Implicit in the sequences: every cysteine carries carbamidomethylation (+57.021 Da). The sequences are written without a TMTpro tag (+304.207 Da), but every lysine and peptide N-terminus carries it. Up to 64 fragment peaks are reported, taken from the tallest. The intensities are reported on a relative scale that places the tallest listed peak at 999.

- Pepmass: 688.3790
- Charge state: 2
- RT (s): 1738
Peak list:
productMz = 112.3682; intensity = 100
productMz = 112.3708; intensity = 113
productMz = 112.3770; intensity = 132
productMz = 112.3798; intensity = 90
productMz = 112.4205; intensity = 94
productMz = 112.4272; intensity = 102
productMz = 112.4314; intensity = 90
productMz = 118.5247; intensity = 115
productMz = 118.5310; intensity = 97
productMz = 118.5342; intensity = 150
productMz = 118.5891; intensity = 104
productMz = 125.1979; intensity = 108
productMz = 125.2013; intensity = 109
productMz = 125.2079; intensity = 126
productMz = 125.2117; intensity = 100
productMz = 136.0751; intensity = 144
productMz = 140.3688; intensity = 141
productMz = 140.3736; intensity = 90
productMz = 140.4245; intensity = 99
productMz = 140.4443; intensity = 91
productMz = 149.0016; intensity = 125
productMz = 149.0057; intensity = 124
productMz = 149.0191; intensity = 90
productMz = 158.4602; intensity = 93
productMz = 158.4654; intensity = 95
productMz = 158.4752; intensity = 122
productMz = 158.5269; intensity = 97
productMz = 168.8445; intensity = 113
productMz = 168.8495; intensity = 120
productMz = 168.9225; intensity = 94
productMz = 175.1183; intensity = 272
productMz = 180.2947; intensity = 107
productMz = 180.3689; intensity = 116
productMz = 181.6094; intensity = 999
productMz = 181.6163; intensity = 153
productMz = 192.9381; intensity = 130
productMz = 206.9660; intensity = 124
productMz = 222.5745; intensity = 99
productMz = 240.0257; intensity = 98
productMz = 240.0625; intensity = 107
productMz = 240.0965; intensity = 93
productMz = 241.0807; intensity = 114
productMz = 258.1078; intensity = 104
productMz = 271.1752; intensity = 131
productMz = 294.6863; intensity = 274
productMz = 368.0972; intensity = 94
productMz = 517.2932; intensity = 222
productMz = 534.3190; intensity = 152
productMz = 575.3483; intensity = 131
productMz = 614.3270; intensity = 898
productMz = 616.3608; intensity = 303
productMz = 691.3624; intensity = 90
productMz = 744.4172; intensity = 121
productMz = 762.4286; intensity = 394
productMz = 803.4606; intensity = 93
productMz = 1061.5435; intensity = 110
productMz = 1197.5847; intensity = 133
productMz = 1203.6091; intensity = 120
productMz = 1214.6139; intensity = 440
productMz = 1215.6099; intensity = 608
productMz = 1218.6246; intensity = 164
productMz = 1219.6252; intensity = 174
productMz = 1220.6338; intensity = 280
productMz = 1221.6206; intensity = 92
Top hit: SAAIDYYLR - very weak
Precursor neutral mass: 1374.743 Da
Assignments: 136.0751 = immonium Y, 175.1183 = y1, 271.1752 = y2-NH3, 534.3190 = b3, 614.3270 = y4, 744.4172 = b5-H2O, 762.4286 = b5

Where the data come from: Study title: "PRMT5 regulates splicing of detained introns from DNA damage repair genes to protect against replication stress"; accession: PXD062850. The specimen is from Homo sapiens. Recorded for this sample: material: Merkel cell carcinoma cells. The proteins had been digested by trypsin. Measured on Orbitrap Eclipse (HCD).